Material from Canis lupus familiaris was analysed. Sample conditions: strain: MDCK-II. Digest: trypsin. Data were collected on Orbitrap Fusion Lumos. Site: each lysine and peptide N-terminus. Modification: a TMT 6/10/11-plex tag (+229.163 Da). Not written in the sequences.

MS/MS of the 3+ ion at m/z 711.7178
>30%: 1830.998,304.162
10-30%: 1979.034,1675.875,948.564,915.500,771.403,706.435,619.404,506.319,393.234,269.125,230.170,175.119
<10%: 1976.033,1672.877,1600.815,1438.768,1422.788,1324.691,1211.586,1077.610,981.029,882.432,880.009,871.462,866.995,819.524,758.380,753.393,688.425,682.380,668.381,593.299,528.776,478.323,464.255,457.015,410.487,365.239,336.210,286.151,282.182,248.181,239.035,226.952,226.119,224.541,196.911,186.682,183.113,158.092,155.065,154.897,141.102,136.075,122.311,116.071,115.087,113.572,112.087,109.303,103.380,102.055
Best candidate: YLLSLEEERPALADER, firm
Mods: only the fixed ones | Monoisotopic mass: 2132.1316 Da | Precursor error: -0.0 ppm | Matched intensity: 62% | Bonds covered: 11 of 15 | Observed mass: 2132.132 Da
Peak assignments:
  175.119 y1
  304.162 y2
  771.403 y7
  464.255 y8(2+)
  528.776 y9(2+)
  593.299 y10(2+)
  393.234 b1
  506.319 b2
  619.404 b3
  706.435 b4
  819.524 b5
  948.564 b6
  1077.610 b7
  915.500 b14(2+)
  158.092 y1-17
  286.151 y2-18
  753.393 y7-18
  688.425 b4-18
  365.239 a1
  478.323 a2
  282.182 internal-PAL
  102.055 imm. E
  112.087 imm. R-17
  136.075 imm. Y
  230.170 intact tag